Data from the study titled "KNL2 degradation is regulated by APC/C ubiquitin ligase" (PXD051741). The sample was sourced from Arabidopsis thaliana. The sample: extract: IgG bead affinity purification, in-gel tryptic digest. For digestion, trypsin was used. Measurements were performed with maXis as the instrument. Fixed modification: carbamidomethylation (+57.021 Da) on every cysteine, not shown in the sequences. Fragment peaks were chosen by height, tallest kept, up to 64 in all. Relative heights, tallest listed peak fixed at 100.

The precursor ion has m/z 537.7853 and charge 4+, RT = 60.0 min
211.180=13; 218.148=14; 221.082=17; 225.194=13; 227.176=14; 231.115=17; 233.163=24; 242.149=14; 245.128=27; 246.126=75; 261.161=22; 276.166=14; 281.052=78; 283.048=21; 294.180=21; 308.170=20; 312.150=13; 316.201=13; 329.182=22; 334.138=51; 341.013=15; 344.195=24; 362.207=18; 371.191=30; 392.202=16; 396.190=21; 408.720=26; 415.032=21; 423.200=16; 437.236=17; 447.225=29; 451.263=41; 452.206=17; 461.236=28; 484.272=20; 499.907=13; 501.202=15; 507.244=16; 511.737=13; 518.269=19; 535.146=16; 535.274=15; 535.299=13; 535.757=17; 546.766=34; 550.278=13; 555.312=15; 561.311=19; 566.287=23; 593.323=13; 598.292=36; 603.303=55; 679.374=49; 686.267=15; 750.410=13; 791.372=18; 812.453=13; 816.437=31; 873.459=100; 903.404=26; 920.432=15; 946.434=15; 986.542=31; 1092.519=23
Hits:
- GALFADLAALLATQGHHDQAK [0.90]
Modifications: none | Chemical formula: C95H150N28O29 | Calculated mass: 2147.1124 Da | Error: -0.1 ppm | Matched intensity: 18% | Bond coverage: 7 of 20 | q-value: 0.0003 | Observed mass: 2147.112 Da
Fragment assignments: 218.15: y2, 242.15: b3, 329.18: y3-NH3, 452.21: y8-NH3++, 461.24: y4, 546.77: y10++, 598.29: y5, 603.30: y11++, 903.40: y8-NH3, 920.43: y8, 1092.52: y10